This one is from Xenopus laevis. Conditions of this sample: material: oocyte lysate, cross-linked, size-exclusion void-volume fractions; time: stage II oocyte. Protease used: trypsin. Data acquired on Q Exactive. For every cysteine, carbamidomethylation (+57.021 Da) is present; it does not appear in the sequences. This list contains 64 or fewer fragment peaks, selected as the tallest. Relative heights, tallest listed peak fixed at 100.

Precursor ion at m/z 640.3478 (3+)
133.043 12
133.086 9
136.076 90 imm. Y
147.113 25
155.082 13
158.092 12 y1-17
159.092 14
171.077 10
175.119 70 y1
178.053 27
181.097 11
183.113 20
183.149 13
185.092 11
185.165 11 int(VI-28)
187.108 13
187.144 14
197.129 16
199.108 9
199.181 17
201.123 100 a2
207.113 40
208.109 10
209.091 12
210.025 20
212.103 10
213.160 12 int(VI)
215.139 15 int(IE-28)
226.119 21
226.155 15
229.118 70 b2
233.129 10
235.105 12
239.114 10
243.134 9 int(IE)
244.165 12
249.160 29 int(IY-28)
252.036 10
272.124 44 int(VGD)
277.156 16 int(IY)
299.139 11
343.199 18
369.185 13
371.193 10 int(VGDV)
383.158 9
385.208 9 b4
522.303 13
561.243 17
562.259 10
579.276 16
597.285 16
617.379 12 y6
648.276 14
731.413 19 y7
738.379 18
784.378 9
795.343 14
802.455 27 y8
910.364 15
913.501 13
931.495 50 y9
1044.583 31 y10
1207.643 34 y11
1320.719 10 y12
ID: VEVGDVIYIEANSGAVKR 0.99
Modifications: none
Molecular formula: C84H139N23O28
Monoisotopic mass: 1918.0160 Da
Precursor mass error: +2.9 ppm
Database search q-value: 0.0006
Order taken from the database: V1-E2, V3-G4, D5-V6, S13-K17